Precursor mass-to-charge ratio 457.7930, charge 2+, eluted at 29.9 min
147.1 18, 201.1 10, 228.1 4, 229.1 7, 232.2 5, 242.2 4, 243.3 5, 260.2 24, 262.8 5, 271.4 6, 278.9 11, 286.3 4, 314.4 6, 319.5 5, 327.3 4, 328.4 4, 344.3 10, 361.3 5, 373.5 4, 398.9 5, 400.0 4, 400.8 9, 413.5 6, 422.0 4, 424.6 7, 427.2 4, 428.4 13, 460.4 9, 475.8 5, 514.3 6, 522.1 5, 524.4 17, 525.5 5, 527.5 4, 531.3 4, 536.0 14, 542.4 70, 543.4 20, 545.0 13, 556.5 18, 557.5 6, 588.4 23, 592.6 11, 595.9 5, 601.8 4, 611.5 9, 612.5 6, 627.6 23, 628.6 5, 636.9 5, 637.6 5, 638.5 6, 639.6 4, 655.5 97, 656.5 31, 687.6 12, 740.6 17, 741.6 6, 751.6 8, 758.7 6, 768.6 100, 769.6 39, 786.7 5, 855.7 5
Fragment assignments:
147.1: y1 +K
260.2: y2 +L
373.5: y3 +L
588.4: y5 +NT
687.6: y6 +V
344.3: y6^2
228.1: b2 +RA
327.3: b3 +V
542.4: b5 +NT
655.5: b6 +L
768.6: b7 +L
242.2: y2-18
524.4: b5-18
638.5: b6-17
751.6: b7-17
740.6: a7 or y7-18
543.4: b5 M+1
656.5: b6 M+1
769.6: b7 M+1
Rank 1: RAVNTLLK (99%)
Formula: C40H75N13O11; Error: +0.6 ppm; Bonds covered: 5 of 7; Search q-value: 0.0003; Neutral mass: 913.571 Da; Residues whose order the peaks leave open: R1-A2, N4-T5

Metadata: Source species: Haloferax volcanii. Recorded for this sample: material: cytoplasmic extract, nickel affinity eluate; extract: His6-tag co-affinity isolation, tryptic digest. Enzyme: trypsin. Precursors were fragmented using CID; instrument: LTQ Orbitrap Velos. Fragment masses are of low resolution, good to about 0.5 m/z.